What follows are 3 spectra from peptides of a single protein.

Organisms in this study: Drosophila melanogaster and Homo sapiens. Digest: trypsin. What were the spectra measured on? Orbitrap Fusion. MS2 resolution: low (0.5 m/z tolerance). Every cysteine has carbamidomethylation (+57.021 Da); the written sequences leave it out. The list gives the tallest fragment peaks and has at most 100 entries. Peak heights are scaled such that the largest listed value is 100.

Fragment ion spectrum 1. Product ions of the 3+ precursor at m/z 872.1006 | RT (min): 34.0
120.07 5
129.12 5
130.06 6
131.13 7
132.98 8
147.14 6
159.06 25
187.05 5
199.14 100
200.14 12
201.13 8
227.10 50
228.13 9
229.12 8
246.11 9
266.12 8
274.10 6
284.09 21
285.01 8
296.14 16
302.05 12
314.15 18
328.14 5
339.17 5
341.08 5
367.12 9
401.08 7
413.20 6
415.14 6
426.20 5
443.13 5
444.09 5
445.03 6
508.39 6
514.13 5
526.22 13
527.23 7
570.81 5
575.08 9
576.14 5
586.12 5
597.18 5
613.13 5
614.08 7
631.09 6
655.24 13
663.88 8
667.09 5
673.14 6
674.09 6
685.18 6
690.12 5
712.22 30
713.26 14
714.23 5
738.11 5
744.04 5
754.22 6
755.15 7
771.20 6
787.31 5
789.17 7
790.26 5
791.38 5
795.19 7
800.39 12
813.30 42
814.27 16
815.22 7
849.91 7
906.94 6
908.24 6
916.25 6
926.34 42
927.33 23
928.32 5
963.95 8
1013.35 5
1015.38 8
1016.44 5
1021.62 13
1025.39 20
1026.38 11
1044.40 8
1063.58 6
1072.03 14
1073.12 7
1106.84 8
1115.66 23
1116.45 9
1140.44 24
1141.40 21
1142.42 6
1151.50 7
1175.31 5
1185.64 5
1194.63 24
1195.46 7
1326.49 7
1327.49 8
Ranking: {"LLSASTDNNVCIWDVLTGELEHK": 0.99}
Fragment matches: y1 (147.14); W immonium (159.06); a2 (199.14); b2 (227.10); y2 (284.09); b3-H2O (296.14); b3 (314.15); b4-H2O (367.12); y3 (413.20); y4 (526.22); y5 (655.24); y11++ (663.88); y6 (712.22); y6 isotope (713.26); y13++ (800.39); y7 (813.30); y7 isotope (814.27); y14++ (849.91); y15++ (906.94); b9 (916.25); y8 (926.34); y8 isotope (927.33); y16++ (963.95); b10 (1015.38); b10 isotope (1016.44); y17++ (1021.62); y9 (1025.39); y9 isotope (1026.38); y18++ (1072.03); y19++ (1115.66); y10 (1140.44); y10 isotope (1141.40); y21++ (1194.63); y11 (1326.49)

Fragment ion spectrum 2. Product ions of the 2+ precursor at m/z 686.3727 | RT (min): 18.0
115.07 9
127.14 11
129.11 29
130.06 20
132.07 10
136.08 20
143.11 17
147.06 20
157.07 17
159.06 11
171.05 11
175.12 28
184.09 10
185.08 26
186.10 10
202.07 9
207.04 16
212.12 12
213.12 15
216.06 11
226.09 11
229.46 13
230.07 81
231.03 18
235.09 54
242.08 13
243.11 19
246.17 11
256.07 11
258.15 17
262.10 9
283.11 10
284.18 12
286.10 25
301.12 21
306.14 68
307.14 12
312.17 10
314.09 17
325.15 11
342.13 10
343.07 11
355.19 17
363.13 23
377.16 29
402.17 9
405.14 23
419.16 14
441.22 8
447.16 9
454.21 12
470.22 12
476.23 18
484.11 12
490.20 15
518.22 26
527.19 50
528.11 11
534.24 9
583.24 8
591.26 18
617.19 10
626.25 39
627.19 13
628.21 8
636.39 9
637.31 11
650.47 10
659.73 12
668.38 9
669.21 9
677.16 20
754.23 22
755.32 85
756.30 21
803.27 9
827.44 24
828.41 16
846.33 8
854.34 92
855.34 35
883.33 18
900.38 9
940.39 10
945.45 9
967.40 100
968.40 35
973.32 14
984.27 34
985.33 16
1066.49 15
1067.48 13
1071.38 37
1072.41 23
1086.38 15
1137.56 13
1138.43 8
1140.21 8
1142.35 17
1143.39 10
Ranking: {"YAAVLVEVGGTHR": 0.99}
Fragment matches: y1-H2O (157.07); y1 (175.12); a2 (207.04); b2 (235.09); b3 (306.14); y2 (312.17); a4 (377.16); b4 (405.14); y4 (470.22); a5 (490.20); b5 (518.22); y5 (527.19); y5 isotope (528.11); y6 (626.25); y6 isotope (627.19); y7 (755.32); y7 isotope (756.30); b8-H2O (827.44); y8 (854.34); y8 isotope (855.34); y9 (967.40); y9 isotope (968.40); y10 (1066.49); y10 isotope (1067.48); y11 (1137.56); y11 isotope (1138.43)

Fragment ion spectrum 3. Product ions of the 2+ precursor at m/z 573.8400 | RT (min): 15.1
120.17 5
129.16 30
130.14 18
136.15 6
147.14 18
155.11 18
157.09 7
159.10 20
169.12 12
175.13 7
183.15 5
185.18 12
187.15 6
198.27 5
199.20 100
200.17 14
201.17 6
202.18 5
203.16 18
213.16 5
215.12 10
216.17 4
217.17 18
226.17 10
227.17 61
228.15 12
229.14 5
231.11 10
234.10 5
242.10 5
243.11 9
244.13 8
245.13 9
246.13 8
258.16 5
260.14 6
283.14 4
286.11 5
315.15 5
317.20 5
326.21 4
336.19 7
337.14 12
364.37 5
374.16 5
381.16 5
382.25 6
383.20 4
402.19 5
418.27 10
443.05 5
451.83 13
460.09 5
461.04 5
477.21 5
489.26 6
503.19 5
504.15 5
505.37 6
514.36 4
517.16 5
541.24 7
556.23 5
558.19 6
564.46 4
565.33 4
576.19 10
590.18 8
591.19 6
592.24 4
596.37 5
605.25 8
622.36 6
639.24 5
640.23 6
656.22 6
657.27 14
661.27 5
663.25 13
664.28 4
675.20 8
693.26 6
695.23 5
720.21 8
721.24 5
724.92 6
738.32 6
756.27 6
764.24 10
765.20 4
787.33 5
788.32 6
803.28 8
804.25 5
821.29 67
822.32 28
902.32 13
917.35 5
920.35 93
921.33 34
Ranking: {"IIVGTSSATAVK": 0.99}
Fragment matches: y1-H2O (129.16); y1 (147.14); a2 (199.20); b2 (227.17); y3 (317.20); b3 (326.21); y4 (418.27); y5 (489.26); y6-H2O (558.19); y6 (576.19); b7-H2O (640.23); y7 (663.25); y7 isotope (664.28); y8 (764.24); y8 isotope (765.20); y9-H2O (803.28); y9 (821.29); y9 isotope (822.32); y10-H2O (902.32); y10 (920.35); y10 isotope (921.33)

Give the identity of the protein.
Retinoblastoma-binding protein 5 homolog (Rbbp5, Q9VPH8, Drosophila melanogaster).

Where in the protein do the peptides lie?
LLSASTDNNVCIWDVLTGELEHK (81-103), YAAVLVEVGGTHR (130-142), IIVGTSSATAVK (190-201).

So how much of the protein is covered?
The sequence coverage is 48 of 489 residues, equal to 10%.